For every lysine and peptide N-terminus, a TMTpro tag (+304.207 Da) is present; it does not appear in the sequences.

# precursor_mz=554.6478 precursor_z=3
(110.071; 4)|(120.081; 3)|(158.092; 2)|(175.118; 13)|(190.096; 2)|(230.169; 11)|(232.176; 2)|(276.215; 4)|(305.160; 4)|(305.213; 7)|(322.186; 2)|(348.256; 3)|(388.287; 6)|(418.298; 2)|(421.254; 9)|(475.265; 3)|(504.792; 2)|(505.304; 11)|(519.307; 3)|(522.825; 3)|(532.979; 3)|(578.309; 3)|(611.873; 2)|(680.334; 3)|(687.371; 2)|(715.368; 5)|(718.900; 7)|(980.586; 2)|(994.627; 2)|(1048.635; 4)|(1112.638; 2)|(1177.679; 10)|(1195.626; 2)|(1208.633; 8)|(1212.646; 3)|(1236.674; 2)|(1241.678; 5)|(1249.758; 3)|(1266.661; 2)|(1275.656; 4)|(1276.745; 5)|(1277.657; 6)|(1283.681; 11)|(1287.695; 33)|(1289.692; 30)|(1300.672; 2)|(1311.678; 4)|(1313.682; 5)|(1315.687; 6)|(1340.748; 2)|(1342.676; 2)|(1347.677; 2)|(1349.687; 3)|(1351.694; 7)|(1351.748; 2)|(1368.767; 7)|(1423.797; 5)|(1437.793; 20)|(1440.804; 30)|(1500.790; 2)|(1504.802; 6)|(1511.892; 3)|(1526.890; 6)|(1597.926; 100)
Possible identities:
1. GGNM[Oxidation]KEVFR - fairly high
Modifications: oxidation on M4
Molecular formula: C60[13C]14H122N16[15N]4O20S
Mass error: -0.0 ppm
Explained intensity: 20%
Bond coverage: 5 of 8
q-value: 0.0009
Protein match: Creatine kinase M-type (Ckm, P07310)
Taxon: Mus musculus
Neutral mass: 1660.922 Da
Labelled peaks: 175.118: y1; 1283.681: y8-NH3; 505.304: a3; 1177.679: b6-CH4SO; 421.254: y3; 305.213: intact tag; 1241.678: b6; 1276.745: b7-CH4SO; 305.160: y2-NH3; 1048.635: b5-CH4SO; 120.081: Imm-F; 680.334: b4; 1112.638: b5; 322.186: y2; 158.092: y1-NH3; 1340.748: b7

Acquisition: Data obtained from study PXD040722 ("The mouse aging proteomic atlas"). This one is from Mus musculus. Proteins were proteolysed with trypsin. Instrument = Orbitrap Fusion Lumos.